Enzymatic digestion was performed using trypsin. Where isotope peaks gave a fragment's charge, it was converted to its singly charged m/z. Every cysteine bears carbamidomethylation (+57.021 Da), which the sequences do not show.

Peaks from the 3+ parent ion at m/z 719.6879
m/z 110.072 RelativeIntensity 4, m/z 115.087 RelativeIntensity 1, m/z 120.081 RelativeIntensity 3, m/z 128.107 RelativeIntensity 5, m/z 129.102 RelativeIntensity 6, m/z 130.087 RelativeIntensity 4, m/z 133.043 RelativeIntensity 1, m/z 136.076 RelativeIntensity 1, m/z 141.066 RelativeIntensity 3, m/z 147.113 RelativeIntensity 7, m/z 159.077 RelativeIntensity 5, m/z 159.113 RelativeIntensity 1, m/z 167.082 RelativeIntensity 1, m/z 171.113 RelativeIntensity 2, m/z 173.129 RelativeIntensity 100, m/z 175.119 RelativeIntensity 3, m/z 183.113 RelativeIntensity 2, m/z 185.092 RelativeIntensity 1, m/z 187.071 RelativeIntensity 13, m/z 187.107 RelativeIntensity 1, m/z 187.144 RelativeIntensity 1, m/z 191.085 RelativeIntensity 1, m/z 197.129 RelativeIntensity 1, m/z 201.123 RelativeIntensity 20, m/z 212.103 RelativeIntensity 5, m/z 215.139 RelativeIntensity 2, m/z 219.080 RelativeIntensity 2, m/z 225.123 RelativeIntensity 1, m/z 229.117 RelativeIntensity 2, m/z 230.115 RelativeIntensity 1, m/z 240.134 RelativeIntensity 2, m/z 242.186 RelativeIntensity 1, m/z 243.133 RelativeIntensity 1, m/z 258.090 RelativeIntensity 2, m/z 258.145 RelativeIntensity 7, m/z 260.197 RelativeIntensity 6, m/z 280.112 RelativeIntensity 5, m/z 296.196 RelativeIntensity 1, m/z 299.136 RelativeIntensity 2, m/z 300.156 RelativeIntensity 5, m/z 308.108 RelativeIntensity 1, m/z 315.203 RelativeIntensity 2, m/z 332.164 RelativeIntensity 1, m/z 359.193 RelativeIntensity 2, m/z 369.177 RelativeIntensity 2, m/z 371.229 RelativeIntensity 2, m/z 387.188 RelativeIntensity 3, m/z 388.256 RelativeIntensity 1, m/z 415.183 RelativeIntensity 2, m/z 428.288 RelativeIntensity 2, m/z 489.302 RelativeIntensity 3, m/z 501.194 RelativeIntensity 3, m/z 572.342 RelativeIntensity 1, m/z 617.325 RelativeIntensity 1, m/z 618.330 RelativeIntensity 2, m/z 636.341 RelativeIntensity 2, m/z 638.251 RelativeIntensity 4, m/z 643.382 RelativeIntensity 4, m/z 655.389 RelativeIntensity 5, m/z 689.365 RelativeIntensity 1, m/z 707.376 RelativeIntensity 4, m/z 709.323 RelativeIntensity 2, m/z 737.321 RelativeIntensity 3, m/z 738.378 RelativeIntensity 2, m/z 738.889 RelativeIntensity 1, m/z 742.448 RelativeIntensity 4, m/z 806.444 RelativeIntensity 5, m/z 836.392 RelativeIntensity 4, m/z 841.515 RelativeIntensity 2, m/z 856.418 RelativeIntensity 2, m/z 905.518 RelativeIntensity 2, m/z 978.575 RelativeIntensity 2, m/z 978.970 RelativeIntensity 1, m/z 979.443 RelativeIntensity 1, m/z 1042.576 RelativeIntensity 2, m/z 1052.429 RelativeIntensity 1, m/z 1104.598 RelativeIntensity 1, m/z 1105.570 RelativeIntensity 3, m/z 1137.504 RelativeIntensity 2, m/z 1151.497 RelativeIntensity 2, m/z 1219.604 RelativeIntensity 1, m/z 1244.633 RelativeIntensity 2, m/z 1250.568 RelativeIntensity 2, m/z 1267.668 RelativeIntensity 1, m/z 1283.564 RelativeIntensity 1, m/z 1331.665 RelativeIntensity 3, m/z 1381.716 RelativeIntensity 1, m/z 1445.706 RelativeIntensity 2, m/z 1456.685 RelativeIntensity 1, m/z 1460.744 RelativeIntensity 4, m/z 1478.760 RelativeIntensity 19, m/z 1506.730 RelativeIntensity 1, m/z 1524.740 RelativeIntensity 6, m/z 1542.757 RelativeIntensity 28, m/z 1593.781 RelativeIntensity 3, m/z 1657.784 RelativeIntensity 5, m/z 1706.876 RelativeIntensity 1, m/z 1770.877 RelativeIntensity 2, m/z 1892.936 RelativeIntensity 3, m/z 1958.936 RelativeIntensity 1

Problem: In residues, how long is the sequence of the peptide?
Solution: Peptide length = 20 residues.

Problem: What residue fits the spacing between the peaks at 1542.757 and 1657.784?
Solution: Measured gap 115.027 versus residue mass 115.027: a match to aspartate (D).

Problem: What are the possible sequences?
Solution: SIGELDPNSSDHVVAM(+15.99)TQLK
Reliability: 99%

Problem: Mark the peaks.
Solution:
mz,ion
110.07,imm(H)
129.10,y1-H2O
130.09,y1-NH3
147.11,y1
159.08,int GE-CO
171.11,int IG
173.13,a2
183.11,b2-H2O
187.07,int GE
191.09,int AM(+15.99)-CO
201.12,b2
212.10,int PN
215.14,int EL-CO
219.08,int AM(+15.99)
225.12,int EL-H2O
229.12,int LD
230.12,int TQ
240.13,b3-H2O
242.19,y2-H2O
243.13,int EL
258.15,b3
260.20,y2
299.14,int PNS
300.16,int IGE
359.19,a4
369.18,b4-H2O
371.23,y3-NH3
387.19,b4
388.26,y3
415.18,int GELD
489.30,y4
501.19,int PNSSD
572.34,y5-CH4SO
618.33,y5-H2O
636.34,y5
638.25,int PNSSDH
643.38,y6-CH4SO
689.37,y6-H2O
707.38,y6
742.45,y7-CH4SO
806.44,y7
841.52,y8-CH4SO
905.52,y8
978.58,y9-CH4SO
978.97,y18²⁺
1042.58,y9
1244.63,y11
1267.67,y12-CH4SO
1331.67,y12
1381.72,y13-CH4SO
1445.71,y13
1478.76,y14-CH4SO
1524.74,y14-H2O
1542.76,y14
1593.78,y15-CH4SO
1657.78,y15
1706.88,y16-CH4SO
1770.88,y16
1892.94,y18-CH4SO